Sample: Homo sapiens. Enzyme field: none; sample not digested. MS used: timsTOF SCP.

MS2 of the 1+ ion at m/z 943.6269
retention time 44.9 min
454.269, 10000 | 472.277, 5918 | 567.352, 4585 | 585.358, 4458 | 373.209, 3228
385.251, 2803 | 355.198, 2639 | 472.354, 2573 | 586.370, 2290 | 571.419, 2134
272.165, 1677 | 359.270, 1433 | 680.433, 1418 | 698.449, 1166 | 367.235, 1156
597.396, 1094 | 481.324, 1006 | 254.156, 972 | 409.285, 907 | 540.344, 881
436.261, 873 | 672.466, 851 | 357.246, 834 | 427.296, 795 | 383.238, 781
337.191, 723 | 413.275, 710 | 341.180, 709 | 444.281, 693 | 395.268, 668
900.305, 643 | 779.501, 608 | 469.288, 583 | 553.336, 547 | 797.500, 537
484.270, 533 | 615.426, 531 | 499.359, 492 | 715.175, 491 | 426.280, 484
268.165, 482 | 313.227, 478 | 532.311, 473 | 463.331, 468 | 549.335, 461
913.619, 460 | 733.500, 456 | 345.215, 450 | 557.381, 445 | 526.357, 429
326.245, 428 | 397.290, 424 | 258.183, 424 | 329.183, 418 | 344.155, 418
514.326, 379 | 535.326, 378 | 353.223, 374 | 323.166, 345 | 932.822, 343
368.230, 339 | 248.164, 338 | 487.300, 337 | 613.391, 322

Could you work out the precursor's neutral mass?
That works out to 942.620 Da: (m/z − 1.00728) × 1.

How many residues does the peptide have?
9 residues in total.

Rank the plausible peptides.
SLATVILVK
Confidence in the match: 99%

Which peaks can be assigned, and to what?
mz,ion
272.165,b3
326.245,int VIL
345.215,a4
355.198,b4-H2O
359.270,y3
373.209,b4
385.251,int LATV
427.296,int TVIL
444.281,a5
454.269,b5-H2O
472.277,b5
472.354,y4
567.352,b6-H2O
571.419,y5
585.358,b6
586.370,b6 isotope
672.466,y6
680.433,b7-H2O
698.449,b7
779.501,b8-H2O
797.500,b8

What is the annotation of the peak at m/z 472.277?
The m/z 472.277 peak is b5, meaning the first 5 residues (SLATV), charge 1+.

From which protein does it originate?
Calcium/calmodulin-dependent protein kinase kinase 2 (CAMKK2, Q96RR4), residues 480 to 488.

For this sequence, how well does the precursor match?
A theoretical m/z of 943.6186 puts the error at +8.7 ppm.

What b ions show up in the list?
b3, b4, b5, b6, b7 and b8.